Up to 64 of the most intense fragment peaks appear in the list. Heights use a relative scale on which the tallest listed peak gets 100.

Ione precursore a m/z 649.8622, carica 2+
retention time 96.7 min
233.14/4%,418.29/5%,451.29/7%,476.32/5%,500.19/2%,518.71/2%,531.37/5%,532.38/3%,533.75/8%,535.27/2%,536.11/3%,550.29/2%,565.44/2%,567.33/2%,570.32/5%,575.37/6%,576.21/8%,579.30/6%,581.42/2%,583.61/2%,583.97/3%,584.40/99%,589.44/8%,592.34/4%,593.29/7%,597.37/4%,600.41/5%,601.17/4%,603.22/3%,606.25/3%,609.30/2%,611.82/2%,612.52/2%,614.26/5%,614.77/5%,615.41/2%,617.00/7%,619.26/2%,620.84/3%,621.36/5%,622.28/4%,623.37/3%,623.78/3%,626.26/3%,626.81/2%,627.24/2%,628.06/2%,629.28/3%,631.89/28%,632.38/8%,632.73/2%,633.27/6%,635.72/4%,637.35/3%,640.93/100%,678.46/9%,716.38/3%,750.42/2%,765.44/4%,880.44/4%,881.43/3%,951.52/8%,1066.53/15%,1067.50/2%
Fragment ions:
y2 +TL: 233.14
b1 +[+304.2071]-I: 418.29
b2 +L: 531.37
b3 +F: 678.46
b4 +S: 765.44
b5 +D: 880.44
b6 +A: 951.52
b7 +D: 1066.53
y6-H2O: 603.22
precursor-H2O^2: 640.93
b7+i: 1067.50
Interpretation: [+304.2071]-ILFSDADTL
Match confidence: secure
Modifications: a TMTpro tag on the N-terminus; Elemental formula: C53[13C]7H96N10[15N]2O19; Error: +0.6 ppm; Measured neutral mass: 1297.710 Da; Peptide ends: one end was not made by the enzyme; Residues the ladder does not order: T8-L9

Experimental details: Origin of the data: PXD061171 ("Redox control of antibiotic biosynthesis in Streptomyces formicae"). The sample comes from Streptomyces formicae. Enzyme used for proteolysis: trypsin. The instrument in this experiment was Orbitrap Eclipse; ions were fragmented by CID. The fragment scans are low resolution (about ±0.5 m/z).